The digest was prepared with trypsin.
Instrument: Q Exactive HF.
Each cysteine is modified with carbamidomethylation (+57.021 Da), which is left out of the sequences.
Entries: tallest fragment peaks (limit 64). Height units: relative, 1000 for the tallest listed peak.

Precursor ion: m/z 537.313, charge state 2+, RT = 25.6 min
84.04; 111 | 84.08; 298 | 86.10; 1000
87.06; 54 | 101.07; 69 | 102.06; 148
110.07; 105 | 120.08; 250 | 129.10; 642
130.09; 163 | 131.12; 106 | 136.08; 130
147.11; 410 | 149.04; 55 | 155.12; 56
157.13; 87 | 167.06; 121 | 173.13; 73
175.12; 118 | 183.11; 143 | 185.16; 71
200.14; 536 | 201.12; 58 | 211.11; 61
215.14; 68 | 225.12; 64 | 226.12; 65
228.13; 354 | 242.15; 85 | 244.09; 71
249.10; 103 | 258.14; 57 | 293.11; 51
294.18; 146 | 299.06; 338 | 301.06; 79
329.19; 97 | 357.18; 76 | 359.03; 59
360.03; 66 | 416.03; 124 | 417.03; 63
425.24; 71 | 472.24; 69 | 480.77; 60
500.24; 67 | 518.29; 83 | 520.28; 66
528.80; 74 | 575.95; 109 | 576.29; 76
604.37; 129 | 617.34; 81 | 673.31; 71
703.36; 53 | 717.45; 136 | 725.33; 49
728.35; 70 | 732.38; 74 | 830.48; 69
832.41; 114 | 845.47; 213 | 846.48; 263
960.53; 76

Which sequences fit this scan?
LNEIESLKK (0.95)

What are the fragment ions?
147.11 is y(1), 604.37 is y(5), 717.45 is y(6), 846.48 is y(7), 960.53 is y(8), 480.77 is y(8)++, 228.13 is b(2), 357.18 is b(3), 129.10 is y(1)-H2O, 130.09 is y(1)-NH3, 294.18 is y(5)-NH3++, 211.11 is b(2)-NH3, 200.14 is a(2), 528.80 is parent-NH3++, 84.04 is immonium E-H2O, 84.08 is immonium K-NH3, 86.10 is immonium L/I, 87.06 is immonium N, 102.06 is immonium E

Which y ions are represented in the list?
y1, y5, y6, y7 and y8.

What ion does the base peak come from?
At m/z 86.10 the ion is immonium L/I, which denotes the immonium ion of leucine or isoleucine.

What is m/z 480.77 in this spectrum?
It is y(8)++ at m/z 480.77: the last 8 residues (NEIESLKK), charge 2+.

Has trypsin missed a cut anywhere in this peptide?
Count: 1. Location: after K8.